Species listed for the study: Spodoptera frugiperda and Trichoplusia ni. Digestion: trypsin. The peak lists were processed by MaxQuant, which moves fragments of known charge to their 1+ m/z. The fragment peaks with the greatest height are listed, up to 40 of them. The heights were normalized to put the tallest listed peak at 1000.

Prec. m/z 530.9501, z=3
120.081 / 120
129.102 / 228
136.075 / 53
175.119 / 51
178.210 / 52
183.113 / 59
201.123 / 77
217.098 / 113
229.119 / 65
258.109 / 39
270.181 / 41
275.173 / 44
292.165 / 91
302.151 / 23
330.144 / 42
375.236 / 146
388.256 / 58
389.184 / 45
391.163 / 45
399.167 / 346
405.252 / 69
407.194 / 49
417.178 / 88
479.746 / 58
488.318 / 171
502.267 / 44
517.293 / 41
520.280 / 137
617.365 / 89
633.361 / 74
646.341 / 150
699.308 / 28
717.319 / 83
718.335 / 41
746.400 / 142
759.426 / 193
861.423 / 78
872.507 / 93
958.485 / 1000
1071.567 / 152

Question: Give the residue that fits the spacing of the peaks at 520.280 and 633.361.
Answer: Gap: 113.081 | Match: leucine or isoleucine (L/I) | Residue mass: 113.084

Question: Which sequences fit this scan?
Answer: LDYKIPDEELSIR
How sure: very strong

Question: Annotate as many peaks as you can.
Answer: {"imm. Y": 136.075, "y1": 175.119, "a2": 201.123, "b2": 229.119, "int(YK)": 292.165, "y3": 375.236, "int(YKI)": 405.252, "int(DYK)": 407.194, "y8++": 479.746, "y4": 488.318, "b4-H2O": 502.267, "b4": 520.280, "y5": 617.365, "b5": 633.361, "y6": 746.400, "y7": 861.423, "y8": 958.485, "y9": 1071.567}